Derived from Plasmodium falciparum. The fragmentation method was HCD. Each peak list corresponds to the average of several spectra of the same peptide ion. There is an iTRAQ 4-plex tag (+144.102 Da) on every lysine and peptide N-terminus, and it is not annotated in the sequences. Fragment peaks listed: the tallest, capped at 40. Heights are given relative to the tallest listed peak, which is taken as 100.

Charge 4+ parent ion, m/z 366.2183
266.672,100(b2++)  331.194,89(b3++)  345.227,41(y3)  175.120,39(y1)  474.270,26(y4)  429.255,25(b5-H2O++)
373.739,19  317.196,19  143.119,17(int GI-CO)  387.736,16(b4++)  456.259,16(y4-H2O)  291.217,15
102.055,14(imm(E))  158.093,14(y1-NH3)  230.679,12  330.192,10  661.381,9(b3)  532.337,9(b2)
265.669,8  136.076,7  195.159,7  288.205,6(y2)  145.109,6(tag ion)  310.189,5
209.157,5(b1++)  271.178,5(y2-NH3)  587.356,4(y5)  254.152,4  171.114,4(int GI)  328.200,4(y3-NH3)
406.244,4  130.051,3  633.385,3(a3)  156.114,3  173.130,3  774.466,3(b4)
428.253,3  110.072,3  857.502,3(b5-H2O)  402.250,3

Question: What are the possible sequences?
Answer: KDELTLEGIR 99%

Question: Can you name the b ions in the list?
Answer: b1, b2, b3 and b4.